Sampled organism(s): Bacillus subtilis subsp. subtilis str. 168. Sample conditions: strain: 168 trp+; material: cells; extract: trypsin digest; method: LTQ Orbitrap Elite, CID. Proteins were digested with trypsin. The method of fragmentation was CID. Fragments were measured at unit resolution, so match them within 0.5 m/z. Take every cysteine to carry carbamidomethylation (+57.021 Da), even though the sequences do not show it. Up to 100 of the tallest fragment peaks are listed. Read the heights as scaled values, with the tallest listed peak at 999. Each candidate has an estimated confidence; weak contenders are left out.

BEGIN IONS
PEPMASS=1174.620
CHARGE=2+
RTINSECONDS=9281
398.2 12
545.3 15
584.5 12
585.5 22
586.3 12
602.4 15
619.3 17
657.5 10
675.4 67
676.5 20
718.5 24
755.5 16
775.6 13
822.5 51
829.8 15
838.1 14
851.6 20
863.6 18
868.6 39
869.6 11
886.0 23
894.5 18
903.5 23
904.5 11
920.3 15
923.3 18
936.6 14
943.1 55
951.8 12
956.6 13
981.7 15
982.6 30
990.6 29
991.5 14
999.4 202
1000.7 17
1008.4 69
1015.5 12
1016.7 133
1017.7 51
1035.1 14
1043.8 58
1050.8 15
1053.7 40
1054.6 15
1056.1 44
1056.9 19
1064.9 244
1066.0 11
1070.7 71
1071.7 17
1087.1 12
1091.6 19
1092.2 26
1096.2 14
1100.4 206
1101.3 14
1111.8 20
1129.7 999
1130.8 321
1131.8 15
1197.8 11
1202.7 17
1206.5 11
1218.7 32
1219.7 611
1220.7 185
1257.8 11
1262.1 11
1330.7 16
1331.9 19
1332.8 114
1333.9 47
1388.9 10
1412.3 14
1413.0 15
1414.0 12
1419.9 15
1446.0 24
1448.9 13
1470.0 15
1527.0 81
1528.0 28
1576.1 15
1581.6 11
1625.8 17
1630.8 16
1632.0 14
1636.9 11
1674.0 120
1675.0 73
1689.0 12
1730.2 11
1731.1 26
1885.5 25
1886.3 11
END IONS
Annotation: 675.4 -> y6, 822.5 -> y7 +F, 1219.7 -> y10 +PWN, 1332.8 -> y11 +I, 1446.0 -> y12 +I, 718.5 -> b7, 903.5 -> b9 +GQ, 1016.7 -> b10 +I, 1129.7 -> b11 +I, 1527.0 -> b14 +PWN, 1674.0 -> b15 +F, 886.0 -> b16++ +P, 999.4 -> b18++ +LL, 1064.9 -> b19++ +M, 1100.4 -> b20++ +A, 676.5 -> y6 isotope, 904.5 -> b9 isotope, 1017.7 -> b10 isotope, 1130.8 -> b11 isotope, 1220.7 -> y10 isotope, 1333.9 -> y11 isotope, 1528.0 -> b14 isotope, 1675.0 -> b15 isotope
Matches:
1. HEPVGVVGQIIPWNFPLLMAM [99%]
Chemical formula: C111H170N26O26S2
Cleavages seen: 10 of 20
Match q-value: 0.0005
Protein match: Putative aldehyde dehydrogenase DhaS (dhaS, O34660)
Position in protein: 155-175
Organism: Bacillus subtilis
Measured neutral mass: 2347.225 Da